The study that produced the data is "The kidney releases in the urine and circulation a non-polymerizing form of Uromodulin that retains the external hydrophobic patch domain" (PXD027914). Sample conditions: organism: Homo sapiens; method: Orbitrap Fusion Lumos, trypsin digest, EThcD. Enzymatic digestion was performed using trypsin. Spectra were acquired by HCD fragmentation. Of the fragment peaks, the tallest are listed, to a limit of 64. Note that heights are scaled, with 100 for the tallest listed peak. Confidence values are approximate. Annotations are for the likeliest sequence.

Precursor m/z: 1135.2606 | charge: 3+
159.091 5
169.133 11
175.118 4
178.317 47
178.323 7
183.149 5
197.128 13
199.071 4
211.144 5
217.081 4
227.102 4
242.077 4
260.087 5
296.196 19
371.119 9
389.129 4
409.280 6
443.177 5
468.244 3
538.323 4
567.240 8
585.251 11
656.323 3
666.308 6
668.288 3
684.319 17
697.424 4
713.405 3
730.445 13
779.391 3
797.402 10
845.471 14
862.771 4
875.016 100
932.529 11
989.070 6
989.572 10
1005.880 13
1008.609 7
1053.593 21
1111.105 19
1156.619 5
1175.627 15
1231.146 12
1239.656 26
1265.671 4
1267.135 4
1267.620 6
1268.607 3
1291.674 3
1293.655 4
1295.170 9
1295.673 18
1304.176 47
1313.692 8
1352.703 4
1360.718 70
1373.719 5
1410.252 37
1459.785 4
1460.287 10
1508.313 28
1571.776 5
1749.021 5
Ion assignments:
y(1) +R	175.118
y(6)	730.445
y(7) +D	845.471
y(10) +PVD	1156.619
y(12)^2 +LR	713.405
y(15) +PIL	1749.021
y(15)^2	875.016
y(16)^2 +D	932.529
y(17)^2 +I	989.070
y(18)^2 +E	1053.593
y(19)^2 +D	1111.105
y(20)^2 +E	1175.627
y(21)^2 +Q	1239.656
y(22)^2 +E	1304.176
y(23)^2 +I	1360.718
y(24)^2 +V	1410.252
y(25)^2 +V	1459.785
y(26)^2 +P	1508.313
b(3) +GDS	260.087
b(4) +E	389.129
b(6) +PV	585.251
b(7) +V	684.319
b(8) +I	797.402
y(21)-NH3^2	1231.146
y(22)-H2O^2	1295.170
b(3)-H2O	242.077
b(4)-H2O	371.119
b(6)-H2O	567.240
b(7)-H2O	666.308
b(8)-H2O	779.391
a(7)	656.323
int(PV-CO)	169.133
int(PI-CO)	183.149
int(PV)	197.128
int(SE-H2O)	199.071
int(PI)	211.144
int(SE)	217.081
int(EP)	227.102
int(PVV)	296.196
int(PVVI)	409.280
int(PVVIE)	538.323
y(17)^2 M+1	989.572
y(22)-H2O^2 M+1	1295.673
y(25)^2 M+1	1460.287
Peptide candidates: {"GDSEPVVIEQEDEIDPILLRPVDDLELTVR": "secure"}
Formula: C148H243N37O54; Error: +5.7 ppm; Intensity explained: 82%; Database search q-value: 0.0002; Measured neutral mass: 3402.760 Da